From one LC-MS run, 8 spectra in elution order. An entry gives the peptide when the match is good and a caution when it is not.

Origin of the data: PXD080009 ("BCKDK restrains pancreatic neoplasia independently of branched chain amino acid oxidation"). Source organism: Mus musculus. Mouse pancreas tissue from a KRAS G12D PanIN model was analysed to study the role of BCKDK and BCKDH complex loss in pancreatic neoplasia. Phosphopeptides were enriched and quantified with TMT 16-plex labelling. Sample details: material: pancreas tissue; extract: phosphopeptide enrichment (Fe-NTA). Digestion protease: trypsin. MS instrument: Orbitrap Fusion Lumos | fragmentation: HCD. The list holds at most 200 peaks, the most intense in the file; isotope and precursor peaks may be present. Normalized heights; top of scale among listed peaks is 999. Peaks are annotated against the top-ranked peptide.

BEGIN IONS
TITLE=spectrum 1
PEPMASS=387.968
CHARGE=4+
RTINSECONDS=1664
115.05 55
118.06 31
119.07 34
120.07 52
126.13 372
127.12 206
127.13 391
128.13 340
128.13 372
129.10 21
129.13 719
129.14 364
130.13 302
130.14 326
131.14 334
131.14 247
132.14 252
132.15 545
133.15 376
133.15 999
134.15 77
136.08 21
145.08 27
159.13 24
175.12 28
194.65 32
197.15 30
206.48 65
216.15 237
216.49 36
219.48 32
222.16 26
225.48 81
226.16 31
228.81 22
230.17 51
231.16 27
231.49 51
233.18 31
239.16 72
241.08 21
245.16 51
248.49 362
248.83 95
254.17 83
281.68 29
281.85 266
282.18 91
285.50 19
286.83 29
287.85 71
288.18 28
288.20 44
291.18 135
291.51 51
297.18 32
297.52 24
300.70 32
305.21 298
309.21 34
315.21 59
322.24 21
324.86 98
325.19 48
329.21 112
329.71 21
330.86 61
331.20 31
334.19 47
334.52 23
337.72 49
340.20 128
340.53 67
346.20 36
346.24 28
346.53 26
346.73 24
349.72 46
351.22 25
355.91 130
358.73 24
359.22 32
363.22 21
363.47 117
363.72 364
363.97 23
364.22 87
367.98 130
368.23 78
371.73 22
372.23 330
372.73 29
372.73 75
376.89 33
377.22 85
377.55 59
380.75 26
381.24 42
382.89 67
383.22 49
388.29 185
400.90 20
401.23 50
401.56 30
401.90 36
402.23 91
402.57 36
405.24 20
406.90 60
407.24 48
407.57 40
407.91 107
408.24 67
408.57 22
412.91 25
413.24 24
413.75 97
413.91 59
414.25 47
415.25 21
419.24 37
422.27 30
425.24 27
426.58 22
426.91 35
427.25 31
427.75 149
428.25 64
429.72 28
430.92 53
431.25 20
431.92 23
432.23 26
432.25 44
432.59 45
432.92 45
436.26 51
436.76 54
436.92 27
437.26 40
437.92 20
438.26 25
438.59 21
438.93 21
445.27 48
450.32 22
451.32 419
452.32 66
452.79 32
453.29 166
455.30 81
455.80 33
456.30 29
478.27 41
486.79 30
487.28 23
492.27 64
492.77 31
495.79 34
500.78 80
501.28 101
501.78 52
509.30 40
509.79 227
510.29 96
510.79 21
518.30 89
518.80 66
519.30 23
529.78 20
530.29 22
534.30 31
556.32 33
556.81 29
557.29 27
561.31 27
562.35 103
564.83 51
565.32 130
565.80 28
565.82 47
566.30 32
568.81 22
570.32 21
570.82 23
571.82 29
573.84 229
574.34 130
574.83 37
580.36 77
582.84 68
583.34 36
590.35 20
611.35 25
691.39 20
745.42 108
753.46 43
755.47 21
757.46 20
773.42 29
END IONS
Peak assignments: reporter 133.15, reporter 129.13, reporter 132.15, y1 451.32, reporter 127.13, reporter 133.15, reporter 128.13, reporter 126.13, reporter 129.14, reporter 128.13, reporter 131.14, b4-H3PO4^2+ 372.23, reporter 130.14, reporter 130.13, cleaved tag 305.21, reporter 132.14, reporter 131.14, reporter 127.12, precursor-H3PO4^4+ 363.47, b3-NH3^2+ 329.21, y2-H2O 562.35, b3^3+ 225.48, b6-H3PO4^2+ 500.78, y2 580.36, reporter 134.15, b4-H3PO4^2+ isotope 372.73, y1 isotope 452.32, b2^3+ 206.48, b5-H3PO4^2+ 436.26, b3^2+ 337.72, y3-NH3^2+ 346.20, y6-H3PO4^2+ 495.79, b2^2+ 309.21, b2-NH3^2+ 300.70, y1^2+ 226.16, y2-H2O^2+ 281.68, b1^2+ 231.16, b3-NH3^2+ isotope 329.71, y3-NH3 691.39
Matches:
* [TMTpro]-RRGS[Phospho]QEK[TMTpro]: favoured

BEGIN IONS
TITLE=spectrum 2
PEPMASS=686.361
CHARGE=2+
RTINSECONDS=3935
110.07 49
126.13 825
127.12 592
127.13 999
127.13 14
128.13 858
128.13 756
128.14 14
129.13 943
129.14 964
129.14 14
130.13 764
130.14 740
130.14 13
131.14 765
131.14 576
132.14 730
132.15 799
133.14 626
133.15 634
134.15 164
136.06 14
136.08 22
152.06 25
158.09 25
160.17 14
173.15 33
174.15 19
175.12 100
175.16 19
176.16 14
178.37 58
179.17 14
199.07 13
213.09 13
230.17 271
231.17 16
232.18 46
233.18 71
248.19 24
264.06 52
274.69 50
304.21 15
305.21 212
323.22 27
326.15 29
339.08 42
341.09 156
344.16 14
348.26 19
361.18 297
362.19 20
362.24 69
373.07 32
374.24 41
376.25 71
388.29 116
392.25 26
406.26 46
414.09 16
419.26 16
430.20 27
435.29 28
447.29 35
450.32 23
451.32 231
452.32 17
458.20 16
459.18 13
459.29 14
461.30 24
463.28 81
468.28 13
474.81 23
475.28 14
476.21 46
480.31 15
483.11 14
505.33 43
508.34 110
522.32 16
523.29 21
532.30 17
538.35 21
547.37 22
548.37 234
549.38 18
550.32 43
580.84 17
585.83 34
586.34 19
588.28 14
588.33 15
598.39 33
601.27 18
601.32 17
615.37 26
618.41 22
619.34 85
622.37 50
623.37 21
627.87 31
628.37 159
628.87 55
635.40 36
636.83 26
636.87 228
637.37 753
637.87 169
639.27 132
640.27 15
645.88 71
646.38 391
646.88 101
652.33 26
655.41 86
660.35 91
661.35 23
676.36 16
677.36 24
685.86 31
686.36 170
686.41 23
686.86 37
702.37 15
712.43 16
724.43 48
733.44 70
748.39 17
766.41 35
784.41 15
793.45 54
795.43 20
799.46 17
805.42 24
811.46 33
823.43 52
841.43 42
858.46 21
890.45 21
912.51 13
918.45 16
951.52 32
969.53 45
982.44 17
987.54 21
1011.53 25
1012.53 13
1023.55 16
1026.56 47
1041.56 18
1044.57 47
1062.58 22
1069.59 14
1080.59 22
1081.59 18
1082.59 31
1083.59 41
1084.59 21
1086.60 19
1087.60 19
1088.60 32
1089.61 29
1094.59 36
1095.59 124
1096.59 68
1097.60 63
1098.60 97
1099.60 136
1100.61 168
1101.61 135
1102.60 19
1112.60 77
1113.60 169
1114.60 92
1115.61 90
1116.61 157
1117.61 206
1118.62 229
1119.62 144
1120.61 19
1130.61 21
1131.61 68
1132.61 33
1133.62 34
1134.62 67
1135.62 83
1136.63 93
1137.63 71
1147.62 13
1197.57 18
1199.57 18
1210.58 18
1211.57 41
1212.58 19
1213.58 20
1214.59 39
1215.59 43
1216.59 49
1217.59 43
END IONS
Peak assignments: reporter 127.13, reporter 129.14, reporter 129.13, reporter 128.13, reporter 126.13, reporter 132.15, reporter 131.14, reporter 130.13, reporter 128.13, precursor-H3PO4^2+ 637.37, reporter 130.14, reporter 132.14, reporter 133.15, reporter 133.14, reporter 127.12, reporter 131.14, y1 451.32, cleaved tag 305.21, precursor^2+ 686.36, precursor-H3PO4^2+ isotope 637.87, reporter 134.15, y2 508.34, y3 655.41, b4-H3PO4 619.34, b2 463.28, b1 362.24, b6-H3PO4 823.43, y4-H3PO4 724.43, b3 550.32, precursor^2+ isotope 686.86, b5-H3PO4 766.41, y5-H3PO4 811.46, a2 435.29, precursor-H2O^2+ 677.36, y1 isotope 452.32, b3-H2O 532.30, a3 522.32, reporter 129.14, reporter 127.13, reporter 128.14, y6-H3PO4 912.51, reporter 130.14
Matches:
* [TMTpro]-GTSS[Phospho]FGK[TMTpro]: favoured

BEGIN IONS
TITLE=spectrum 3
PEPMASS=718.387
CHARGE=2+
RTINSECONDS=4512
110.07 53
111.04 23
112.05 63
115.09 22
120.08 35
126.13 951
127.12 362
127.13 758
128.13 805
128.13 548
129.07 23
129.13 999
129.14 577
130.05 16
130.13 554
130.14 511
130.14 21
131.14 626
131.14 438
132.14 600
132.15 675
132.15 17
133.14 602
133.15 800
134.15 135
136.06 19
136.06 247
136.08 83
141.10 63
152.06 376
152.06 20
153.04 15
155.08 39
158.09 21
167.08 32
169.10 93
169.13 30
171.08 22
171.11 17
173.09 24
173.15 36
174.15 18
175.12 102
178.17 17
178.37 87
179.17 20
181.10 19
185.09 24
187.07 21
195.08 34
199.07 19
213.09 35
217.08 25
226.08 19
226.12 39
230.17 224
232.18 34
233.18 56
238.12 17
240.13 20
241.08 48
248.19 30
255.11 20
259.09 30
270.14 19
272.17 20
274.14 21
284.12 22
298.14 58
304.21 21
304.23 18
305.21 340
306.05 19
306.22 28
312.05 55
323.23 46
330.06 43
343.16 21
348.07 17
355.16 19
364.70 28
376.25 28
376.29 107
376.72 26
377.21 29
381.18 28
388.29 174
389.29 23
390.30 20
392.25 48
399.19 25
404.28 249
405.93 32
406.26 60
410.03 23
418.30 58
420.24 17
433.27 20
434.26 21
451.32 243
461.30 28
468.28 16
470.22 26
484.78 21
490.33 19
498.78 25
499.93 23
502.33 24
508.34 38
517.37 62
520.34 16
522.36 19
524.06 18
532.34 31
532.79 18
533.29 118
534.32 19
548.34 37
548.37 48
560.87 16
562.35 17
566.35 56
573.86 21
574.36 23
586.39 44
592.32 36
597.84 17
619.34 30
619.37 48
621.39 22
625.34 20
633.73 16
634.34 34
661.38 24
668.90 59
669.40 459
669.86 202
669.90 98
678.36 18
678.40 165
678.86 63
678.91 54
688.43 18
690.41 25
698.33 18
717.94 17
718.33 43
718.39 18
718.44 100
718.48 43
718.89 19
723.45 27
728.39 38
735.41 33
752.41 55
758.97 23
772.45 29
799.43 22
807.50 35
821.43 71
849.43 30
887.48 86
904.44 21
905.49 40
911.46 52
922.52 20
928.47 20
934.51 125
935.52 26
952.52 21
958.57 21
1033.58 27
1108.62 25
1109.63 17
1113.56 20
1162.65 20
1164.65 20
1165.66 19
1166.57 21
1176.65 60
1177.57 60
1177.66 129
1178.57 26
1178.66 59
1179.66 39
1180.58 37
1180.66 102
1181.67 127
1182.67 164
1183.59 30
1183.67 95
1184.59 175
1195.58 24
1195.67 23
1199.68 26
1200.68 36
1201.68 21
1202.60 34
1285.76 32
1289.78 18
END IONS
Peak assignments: reporter 129.13, reporter 126.13, reporter 128.13, reporter 133.15, reporter 127.13, reporter 132.15, reporter 131.14, reporter 133.14, reporter 132.14, reporter 129.14, reporter 130.13, reporter 128.13, reporter 130.14, precursor-H3PO4^2+ 669.40, reporter 131.14, reporter 127.12, cleaved tag 305.21, b1 404.28, y1 451.32, reporter 134.15, y6-H3PO4 934.51, a1 376.29, precursor-H3PO4^2+ isotope 669.90, b6-H3PO4 887.48, y5-H3PO4 821.43, b2 517.37, y2 566.35, y4 752.41, b3-H3PO4 586.39, y2-H2O 548.34, b5-H3PO4 772.45, cleaved tag isotope 306.22, y6-H3PO4 isotope 935.52, reporter 130.14, y3-NH3 678.36, reporter 132.15
Matches:
* [TMTpro]-VLS[Phospho]GEDK[TMTpro]: favoured

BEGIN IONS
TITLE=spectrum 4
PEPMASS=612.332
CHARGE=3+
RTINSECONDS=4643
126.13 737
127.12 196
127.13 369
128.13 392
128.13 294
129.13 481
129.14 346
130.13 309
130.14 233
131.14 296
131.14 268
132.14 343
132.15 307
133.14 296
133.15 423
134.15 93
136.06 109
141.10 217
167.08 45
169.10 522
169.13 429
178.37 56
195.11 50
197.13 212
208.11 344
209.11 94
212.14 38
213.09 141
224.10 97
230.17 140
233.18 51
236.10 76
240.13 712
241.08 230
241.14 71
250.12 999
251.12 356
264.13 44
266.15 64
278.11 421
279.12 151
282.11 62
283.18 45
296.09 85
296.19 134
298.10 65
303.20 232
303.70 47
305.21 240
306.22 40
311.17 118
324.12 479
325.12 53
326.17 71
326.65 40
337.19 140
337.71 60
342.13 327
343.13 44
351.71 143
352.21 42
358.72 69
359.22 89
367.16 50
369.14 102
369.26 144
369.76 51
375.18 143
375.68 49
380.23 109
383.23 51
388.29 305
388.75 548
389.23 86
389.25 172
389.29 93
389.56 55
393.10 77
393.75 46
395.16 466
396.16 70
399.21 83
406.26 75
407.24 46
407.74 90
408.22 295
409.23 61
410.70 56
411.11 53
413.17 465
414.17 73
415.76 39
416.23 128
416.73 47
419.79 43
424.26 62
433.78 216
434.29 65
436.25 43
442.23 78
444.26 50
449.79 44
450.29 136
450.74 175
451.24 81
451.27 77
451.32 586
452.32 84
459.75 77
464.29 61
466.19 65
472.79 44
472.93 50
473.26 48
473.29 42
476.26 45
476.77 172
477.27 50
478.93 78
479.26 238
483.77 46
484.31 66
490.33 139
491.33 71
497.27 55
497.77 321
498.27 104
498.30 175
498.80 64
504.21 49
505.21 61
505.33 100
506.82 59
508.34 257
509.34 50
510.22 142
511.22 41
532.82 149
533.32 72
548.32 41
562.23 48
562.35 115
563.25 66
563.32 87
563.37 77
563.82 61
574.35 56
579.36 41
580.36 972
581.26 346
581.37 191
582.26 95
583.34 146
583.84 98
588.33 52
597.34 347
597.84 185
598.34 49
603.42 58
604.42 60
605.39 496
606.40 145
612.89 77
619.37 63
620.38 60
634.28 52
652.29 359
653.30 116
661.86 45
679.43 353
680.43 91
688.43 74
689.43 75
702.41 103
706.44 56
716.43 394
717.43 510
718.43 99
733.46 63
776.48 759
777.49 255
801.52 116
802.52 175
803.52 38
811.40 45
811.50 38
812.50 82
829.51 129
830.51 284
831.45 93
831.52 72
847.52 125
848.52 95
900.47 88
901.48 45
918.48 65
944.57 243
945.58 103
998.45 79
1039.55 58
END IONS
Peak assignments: reporter 126.13, y1 451.32, y3 605.39, reporter 129.13, reporter 133.15, reporter 128.13, reporter 127.13, reporter 129.14, reporter 132.14, reporter 130.13, reporter 132.15, reporter 131.14, reporter 133.14, reporter 128.13, reporter 131.14, y2 508.34, cleaved tag 305.21, reporter 130.14, y3^2+ 303.20, reporter 127.12, y3 isotope 606.40, y2-H2O 490.33, y5-H2O 801.52, b4-H3PO4 702.41, b2 505.33, b5-H3PO4 831.45, reporter 134.15, y1 isotope 452.32, b6-H2O 998.45, b1 406.26, y4-H2O 688.43, y2-H2O isotope 491.33, b6-H3PO4 918.48, y4 706.44, b3-H3PO4 574.35, y2 isotope 509.34, y3^2+ isotope 303.70, cleaved tag isotope 306.22
Matches:
* [TMTpro]-TVS[Phospho]QESLTPGK[TMTpro]: probable
Chemical formula: C64[13C]14H134N15[15N]4O28P
Matched intensity: 27%
Source protein: Nexilin (Nexn, Q7TPW1)
Protein positions: 294-304

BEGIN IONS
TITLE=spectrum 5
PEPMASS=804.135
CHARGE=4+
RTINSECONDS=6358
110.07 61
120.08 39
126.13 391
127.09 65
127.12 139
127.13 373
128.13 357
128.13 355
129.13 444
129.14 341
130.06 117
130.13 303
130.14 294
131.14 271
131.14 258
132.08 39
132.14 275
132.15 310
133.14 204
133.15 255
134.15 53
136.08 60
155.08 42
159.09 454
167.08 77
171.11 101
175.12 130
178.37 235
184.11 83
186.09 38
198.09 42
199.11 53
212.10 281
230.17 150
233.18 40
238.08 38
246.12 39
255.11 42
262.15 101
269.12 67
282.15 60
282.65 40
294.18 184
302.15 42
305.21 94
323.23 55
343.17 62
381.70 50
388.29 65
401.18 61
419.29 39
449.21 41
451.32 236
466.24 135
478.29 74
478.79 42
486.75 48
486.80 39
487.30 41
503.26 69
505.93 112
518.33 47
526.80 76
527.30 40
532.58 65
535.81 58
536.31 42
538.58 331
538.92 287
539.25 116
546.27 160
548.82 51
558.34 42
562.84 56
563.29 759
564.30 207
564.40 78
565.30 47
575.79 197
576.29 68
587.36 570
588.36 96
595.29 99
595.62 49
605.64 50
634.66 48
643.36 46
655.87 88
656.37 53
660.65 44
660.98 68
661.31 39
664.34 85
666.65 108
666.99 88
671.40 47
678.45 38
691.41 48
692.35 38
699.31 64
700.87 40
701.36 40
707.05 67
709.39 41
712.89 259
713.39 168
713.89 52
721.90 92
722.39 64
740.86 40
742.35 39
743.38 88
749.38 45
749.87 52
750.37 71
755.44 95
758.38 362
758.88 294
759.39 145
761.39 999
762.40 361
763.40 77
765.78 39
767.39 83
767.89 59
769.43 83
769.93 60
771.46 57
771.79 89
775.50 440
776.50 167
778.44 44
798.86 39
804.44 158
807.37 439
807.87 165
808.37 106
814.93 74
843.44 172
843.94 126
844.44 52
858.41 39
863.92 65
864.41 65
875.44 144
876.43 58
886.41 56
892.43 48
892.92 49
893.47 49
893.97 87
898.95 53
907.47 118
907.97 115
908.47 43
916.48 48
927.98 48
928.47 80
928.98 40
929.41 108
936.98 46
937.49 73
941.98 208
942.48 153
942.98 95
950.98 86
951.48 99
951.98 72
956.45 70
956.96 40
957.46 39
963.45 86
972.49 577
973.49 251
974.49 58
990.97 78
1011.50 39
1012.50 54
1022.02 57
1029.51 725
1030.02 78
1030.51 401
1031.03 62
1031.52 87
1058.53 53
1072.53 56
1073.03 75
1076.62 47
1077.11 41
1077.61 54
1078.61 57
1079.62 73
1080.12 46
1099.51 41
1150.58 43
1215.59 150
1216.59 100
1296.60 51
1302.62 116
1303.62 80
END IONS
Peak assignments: none made
Matches: no confident match

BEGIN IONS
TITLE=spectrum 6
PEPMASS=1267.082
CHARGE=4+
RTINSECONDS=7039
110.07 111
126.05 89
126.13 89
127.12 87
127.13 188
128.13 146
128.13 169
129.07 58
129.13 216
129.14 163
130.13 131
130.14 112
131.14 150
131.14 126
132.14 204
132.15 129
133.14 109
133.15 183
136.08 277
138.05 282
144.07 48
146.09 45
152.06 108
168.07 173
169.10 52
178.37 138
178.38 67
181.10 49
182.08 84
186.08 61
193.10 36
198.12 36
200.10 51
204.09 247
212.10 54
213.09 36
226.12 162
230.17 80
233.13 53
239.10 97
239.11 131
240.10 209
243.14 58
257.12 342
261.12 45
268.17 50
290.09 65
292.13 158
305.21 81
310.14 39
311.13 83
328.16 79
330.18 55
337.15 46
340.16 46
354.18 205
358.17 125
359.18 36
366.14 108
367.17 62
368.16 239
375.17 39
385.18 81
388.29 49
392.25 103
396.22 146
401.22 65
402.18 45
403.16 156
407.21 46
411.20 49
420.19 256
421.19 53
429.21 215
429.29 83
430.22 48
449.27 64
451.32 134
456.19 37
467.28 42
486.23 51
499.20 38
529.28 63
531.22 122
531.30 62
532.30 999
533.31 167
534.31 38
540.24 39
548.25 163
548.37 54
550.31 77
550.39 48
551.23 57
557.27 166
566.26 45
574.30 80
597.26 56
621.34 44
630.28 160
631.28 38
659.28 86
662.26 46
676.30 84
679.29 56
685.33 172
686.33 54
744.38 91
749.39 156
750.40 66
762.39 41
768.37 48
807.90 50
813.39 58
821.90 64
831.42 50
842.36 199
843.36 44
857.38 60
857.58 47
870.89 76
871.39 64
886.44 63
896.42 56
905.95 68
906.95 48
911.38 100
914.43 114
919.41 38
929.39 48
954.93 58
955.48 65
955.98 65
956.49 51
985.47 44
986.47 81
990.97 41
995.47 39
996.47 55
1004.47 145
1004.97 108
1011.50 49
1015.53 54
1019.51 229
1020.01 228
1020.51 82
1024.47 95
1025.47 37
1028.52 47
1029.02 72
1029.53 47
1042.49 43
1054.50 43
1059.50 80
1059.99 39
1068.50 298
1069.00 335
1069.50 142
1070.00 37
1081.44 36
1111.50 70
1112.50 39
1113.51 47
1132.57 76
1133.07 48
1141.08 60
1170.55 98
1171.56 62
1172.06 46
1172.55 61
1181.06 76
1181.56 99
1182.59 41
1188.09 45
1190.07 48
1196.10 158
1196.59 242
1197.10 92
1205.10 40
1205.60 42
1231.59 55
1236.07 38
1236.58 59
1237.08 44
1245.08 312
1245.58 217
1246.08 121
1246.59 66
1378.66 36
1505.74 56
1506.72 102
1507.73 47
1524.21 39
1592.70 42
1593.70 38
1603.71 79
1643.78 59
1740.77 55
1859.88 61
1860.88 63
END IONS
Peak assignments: none made
Matches: unassigned

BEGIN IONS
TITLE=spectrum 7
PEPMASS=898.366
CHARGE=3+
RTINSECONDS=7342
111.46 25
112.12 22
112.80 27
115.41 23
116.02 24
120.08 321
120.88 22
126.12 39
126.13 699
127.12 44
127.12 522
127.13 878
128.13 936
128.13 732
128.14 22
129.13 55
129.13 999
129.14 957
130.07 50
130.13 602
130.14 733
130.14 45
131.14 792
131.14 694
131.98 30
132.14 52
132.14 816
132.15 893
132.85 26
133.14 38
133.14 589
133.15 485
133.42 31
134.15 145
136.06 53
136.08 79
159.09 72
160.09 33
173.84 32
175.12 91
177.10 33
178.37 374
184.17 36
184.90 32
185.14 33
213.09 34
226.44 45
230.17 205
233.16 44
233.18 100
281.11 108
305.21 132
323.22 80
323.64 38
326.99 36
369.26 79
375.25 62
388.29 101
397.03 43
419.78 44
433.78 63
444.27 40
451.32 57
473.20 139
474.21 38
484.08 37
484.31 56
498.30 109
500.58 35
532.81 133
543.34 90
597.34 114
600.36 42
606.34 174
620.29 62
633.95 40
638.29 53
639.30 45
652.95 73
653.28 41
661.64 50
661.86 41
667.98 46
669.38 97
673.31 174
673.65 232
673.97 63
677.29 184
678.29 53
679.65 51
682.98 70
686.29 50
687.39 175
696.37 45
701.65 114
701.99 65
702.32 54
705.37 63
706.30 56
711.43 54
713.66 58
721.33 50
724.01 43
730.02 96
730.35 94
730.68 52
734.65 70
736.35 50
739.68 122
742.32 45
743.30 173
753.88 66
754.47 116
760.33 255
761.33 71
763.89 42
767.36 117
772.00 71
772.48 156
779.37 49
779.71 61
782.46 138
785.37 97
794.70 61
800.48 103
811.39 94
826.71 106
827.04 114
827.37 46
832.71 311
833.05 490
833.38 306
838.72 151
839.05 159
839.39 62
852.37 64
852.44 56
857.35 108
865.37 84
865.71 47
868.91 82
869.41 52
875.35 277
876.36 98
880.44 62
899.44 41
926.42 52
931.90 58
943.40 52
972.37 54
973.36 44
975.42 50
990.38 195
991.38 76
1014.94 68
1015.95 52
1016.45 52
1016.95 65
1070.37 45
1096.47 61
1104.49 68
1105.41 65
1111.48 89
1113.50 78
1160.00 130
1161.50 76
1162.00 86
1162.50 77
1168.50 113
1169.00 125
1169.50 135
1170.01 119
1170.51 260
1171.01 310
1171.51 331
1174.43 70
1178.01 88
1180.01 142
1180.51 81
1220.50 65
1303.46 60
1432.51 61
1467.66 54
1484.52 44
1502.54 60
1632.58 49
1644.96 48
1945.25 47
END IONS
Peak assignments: none made
Matches: unidentified

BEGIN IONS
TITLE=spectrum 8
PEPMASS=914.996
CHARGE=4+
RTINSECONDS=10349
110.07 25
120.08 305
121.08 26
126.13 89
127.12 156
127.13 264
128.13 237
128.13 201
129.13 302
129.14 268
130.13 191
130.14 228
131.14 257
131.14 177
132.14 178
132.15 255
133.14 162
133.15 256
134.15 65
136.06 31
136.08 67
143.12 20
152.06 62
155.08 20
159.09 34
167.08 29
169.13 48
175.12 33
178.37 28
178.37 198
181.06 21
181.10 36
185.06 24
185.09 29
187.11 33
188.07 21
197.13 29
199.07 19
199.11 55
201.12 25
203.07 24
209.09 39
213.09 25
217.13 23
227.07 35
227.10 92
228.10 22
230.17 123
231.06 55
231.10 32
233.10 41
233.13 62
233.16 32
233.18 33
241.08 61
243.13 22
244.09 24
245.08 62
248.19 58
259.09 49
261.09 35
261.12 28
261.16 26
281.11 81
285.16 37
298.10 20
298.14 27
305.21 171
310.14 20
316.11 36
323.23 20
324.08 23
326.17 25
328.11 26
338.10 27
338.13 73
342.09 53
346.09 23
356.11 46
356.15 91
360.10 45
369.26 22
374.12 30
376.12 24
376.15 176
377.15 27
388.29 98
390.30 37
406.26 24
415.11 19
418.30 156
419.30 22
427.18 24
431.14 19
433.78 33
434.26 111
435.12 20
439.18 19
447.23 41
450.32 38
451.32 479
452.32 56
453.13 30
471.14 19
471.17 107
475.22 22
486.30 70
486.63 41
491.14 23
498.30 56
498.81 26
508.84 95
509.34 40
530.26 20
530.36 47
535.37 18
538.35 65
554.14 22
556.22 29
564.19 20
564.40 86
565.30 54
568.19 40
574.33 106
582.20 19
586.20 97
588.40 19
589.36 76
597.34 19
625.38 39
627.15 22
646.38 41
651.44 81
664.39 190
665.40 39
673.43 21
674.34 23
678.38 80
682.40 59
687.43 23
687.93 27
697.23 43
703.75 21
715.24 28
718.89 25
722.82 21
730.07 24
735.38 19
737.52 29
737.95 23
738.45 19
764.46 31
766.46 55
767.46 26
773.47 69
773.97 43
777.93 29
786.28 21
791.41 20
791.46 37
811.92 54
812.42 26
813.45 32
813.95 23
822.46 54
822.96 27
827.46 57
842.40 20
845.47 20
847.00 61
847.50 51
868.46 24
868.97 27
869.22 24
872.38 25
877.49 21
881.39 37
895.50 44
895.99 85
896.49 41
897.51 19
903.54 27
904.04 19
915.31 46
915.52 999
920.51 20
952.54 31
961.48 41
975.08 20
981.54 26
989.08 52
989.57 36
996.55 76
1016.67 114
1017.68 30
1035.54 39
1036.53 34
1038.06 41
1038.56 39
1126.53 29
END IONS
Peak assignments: none made
Matches: not identified